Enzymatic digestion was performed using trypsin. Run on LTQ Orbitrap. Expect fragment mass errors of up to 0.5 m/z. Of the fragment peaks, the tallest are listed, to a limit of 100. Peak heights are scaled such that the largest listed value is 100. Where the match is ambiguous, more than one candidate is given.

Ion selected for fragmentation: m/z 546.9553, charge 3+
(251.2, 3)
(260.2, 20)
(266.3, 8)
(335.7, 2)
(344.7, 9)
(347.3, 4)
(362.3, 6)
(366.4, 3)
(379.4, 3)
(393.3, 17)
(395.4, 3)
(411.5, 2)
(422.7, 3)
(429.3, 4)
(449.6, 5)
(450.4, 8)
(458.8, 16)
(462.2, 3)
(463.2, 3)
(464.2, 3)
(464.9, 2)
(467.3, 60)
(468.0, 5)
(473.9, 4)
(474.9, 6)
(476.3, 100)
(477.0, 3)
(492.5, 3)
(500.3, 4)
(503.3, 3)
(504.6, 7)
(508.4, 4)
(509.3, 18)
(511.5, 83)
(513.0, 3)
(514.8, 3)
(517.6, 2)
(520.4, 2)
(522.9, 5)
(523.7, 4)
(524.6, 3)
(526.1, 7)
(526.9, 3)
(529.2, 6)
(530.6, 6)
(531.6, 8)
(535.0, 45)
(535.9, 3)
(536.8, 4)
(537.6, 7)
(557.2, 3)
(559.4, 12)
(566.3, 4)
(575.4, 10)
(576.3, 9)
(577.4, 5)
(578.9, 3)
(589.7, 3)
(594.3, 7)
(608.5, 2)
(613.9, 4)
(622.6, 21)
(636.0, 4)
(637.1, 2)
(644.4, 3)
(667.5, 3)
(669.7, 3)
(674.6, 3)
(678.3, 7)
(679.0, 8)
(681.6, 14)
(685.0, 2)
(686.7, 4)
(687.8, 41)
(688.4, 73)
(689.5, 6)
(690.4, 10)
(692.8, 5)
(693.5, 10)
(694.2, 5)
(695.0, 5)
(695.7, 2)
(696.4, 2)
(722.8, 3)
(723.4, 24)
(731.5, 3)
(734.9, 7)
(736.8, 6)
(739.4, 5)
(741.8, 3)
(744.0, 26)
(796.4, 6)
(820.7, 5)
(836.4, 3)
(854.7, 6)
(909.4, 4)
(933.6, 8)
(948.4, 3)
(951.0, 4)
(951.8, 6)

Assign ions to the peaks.
- y2 +LK(+6), 266.3
- y3 +E, 395.4
- y4 +L, 508.4
- y5 +N, 622.6
- y6 +T, 723.4
- y8^2 +PM, 476.3
- y12^2, 690.4
- b2 +R(+6)P, 260.2
- b3 +S, 347.3
- b5 +PD, 559.4
- b6 +E, 688.4
- b6^2, 344.7
- b7^2 +P, 393.3
- b8^2 +M, 458.8
- b9^2 +T, 509.3
- b12^2 +NLE, 687.8
- b13^2 +L, 744.0
- y8-H2O^2, 467.3
- y12-H2O^2, 681.6
- b6 isotope, 689.5

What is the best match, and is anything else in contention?
R(+6)PSPDEPMTNLELK(+6) (prob. 0.99)

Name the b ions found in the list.
b2, b3, b5, b6, b7, b8, b9, b12 and b13.

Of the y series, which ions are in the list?
y2, y3, y4, y5, y6, y8 and y12.

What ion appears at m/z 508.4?
The signal at m/z 508.4 is annotated y4: the last 4 residues (LELK), charge 1+.